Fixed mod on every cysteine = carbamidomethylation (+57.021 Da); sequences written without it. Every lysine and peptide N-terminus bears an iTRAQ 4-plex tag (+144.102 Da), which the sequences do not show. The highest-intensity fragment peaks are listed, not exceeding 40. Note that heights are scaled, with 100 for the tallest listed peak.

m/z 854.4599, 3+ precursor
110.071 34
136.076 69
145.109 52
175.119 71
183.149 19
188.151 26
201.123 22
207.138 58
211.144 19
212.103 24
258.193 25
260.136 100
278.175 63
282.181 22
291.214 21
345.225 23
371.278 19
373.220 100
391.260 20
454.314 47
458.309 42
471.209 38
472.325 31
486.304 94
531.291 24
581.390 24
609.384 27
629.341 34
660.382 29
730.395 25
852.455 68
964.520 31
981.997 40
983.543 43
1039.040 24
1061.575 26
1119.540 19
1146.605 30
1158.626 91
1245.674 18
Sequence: DLLISGDCPLAVYPSRPFLQR
Reliability: 90%
Modified residues: only the fixed ones; Molecular formula: C113[13C]3H185N30[15N]O32S; Theoretical neutral mass: 2560.3594 Da; Mass error: -0.6 ppm; Bonds covered: 7 of 20; Protein's organism: Mus musculus; Residues whose order the peaks leave open: S5-D7, C8-R16, P17-Q20
Peak annotations:
373.22 → b2
260.14 → b1
486.30 → b3
175.12 → y1
136.08 → Y immonium
852.46 → y14(2+)
145.11 → tag ion
983.54 → y8-NH3
458.31 → a3
982.00 → y17(2+)
1146.61 → y9-NH3
660.38 → y5
345.23 → a2
201.12 → int. IS
282.18 → int. PLA
183.15 → int. PL-CO
211.14 → int. PL
1245.67 → y10-NH3

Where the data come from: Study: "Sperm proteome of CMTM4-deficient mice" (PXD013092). Organism(s): Mus musculus. Sample details: material: sperm; itraq mix: Cmtm4 knockout and wild type. The peptides result from digestion with trypsin. MS instrument: Q Exactive.